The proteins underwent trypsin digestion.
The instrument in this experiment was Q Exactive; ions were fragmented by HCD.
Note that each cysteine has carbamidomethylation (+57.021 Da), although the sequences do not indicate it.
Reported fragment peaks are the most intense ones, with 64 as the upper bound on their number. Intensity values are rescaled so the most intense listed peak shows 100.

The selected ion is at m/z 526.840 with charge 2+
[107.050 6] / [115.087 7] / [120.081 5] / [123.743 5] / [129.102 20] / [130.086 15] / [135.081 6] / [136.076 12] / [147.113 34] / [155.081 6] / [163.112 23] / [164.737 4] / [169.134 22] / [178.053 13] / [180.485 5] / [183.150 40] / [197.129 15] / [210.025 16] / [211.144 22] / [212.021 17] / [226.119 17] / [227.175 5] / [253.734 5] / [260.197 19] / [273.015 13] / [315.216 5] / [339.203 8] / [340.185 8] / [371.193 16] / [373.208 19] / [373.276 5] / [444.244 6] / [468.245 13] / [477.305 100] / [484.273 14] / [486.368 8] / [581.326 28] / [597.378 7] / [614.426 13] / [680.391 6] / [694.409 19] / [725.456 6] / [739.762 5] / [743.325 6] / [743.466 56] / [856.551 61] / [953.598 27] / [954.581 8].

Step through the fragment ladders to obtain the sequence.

The precursor ion at m/z 526.840 carries charge 2+, so its neutral mass is 1051.665 Da.

The y series goes from the C-terminus, and its starting value is water plus a proton (19.018):
y1 147.113: +128.095 = K
y2 260.197: +113.084 = L/I
y3 373.276: +113.079 = L/I
y4 486.368: +113.092 = L/I
y5 614.426: +128.058 = Q
y6 743.466: +129.040 = E
y7 856.551: +113.085 = L/I
y8 953.598: +97.047 = P
Intact peptide (MH+) less the final y ion: 99.07 = V

From a start of one proton (1.007), the b ions read from the N-terminal end:
b2 197.129: +196.122 = a mass that would fit P + V
b? 680.391: +483.262 = a gap, left open
Gap from the last b ion to MH+ - H2O: 354.27 = a gap, left open

Matched to VPLEQLILK, 1051.664 Da calc. The mass differences alone cannot distinguish L from I.

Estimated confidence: confident, 99%
Explained peaks:
ion	m/z
y1	147.113
y2	260.197
y3	373.276
y4	486.368
y5	614.426
y6	743.466
y7	856.551
y8	953.598
y8++	477.305
b2	197.129
b6	680.391
y1-H2O	129.102
y1-NH3	130.086
y6-H2O	725.456
a2	169.134
internal PL-CO	183.150
internal PL	211.144
internal LI	227.175
internal PLE	340.185
internal LEQ	371.193
internal PLEQ	468.245
internal LEQL	484.273
internal PLEQL	581.326
internal PLEQLI	694.409